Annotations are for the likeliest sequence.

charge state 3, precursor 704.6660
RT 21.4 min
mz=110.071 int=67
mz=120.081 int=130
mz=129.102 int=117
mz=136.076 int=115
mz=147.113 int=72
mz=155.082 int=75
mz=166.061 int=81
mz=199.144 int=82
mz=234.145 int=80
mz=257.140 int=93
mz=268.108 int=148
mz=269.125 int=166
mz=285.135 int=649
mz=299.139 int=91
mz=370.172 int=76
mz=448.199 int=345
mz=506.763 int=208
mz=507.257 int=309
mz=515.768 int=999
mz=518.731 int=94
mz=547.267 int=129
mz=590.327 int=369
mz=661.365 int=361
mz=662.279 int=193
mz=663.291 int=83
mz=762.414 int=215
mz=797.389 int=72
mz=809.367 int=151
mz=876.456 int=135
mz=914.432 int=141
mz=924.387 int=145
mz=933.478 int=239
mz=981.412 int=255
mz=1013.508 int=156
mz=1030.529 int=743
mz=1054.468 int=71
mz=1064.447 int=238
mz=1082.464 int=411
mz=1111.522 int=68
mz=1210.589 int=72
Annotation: imm(H) (110.07); imm(F) (120.08); y1-18 (129.10); imm(Y) (136.08); y1 (147.11); internal PG (155.08); y2 (234.15); a2 (257.14); internal PGN (269.13); b2 (285.14); internal TPGN (370.17); b3 (448.20); y11-18^2 (506.76); y11-17^2 (507.26); y11^2 (515.77); b4 (547.27); y6 (590.33); y7 (661.37); y8 (762.41); b6 (809.37); y9 (876.46); y18^2 (914.43); b7 (924.39); y10 (933.48); b8 (981.41); y11-17 (1013.51); y11 (1030.53); a9 (1054.47); b9-18 (1064.45); b9 (1082.46)
Ranking:
1) FHYVDFDGTPGNTAGGNKSK: 99%
Chemical formula: C93H134N26O31 | Calculated mass: 2110.9708 Da | Matched intensity: 88% | Cleavages seen: 14 of 19 | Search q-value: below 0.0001 | Source protein: Carbohydrate binding family 6 (Celly_3114, F0RDX6) | Position in protein: 224-243 | Protein's organism: Cellulophaga lytica

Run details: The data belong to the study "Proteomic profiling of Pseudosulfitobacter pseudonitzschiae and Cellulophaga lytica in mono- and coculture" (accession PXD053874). The study covers Cellulophaga lytica and Pseudosulfitobacter pseudonitzschiae. The sample: material: cells from agar colonies; medium: RMAR agar (1.2% agar). Protease for the digest: trypsin. Instrument: Orbitrap Exploris 480 (fragmentation by HCD).